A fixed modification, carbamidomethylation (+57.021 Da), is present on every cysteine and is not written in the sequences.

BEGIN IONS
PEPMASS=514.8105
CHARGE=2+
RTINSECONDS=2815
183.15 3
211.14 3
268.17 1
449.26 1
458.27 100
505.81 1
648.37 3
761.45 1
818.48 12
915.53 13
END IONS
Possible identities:
* IPGLTLTWK, probability 99%
Formula: C50H81N11O12 | Error: -0.2 ppm | Matched intensity: 100% | Bond coverage: 4 of 8 | Measured neutral mass: 1027.606 Da
Peak identities: [(183.15, "a2"), (211.14, "b2"), (268.17, "b3"), (449.26, "y8-H2O^2"), (458.27, "y8^2"), (505.81, "parent-H2O^2"), (648.37, "y5"), (761.45, "y6"), (818.48, "y7"), (915.53, "y8")]

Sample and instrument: Conditions of this sample: run type: standard. The experiment used HCD for fragmentation. Material: synthetic peptides.